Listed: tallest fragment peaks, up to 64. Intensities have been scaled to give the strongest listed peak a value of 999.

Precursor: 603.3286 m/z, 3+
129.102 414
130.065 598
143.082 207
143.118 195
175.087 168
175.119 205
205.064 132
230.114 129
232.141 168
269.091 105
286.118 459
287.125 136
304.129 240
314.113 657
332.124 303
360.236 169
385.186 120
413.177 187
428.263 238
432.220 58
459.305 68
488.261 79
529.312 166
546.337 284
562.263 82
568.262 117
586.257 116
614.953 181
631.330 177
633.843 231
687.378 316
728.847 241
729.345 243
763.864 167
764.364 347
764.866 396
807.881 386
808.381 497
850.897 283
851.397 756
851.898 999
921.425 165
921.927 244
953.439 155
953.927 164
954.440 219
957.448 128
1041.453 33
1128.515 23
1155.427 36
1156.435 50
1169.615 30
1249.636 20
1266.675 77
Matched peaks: 687.378 y7+ | 428.263 y4+ | 633.843 y13++ | 143.082 b2+ | 175.119 y1+ | 631.330 b14-H2O++ | 232.141 y2+ | 529.312 y5+ | 230.114 b3+ | 1266.675 y13+ | 1169.615 y12+
Candidate: AASPSKPPISNASATPVGR
Certainty: firm
Other candidates: none
PTMs: none; Formula: C77H130N24O26; Mass error: +2.9 ppm; Matched intensity: 16%; Cleavages seen: 9 of 18; Protein match: Anillin (Anln, Q8K298); Residues: 178-196; Taxon: Mus musculus; Measured neutral mass: 1806.964 Da; Residues whose order the peaks leave open: P4-K6, P8-A12, S13-A14, P16-V17

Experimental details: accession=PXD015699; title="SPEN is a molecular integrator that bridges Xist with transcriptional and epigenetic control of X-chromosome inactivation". Origin (species): Mus musculus. Sample conditions: material: nuclear extract; extract: GFP-trap immunoprecipitate. Proteolytic enzyme: trypsin. Which instrument and fragmentation? Q Exactive HF-X and HCD.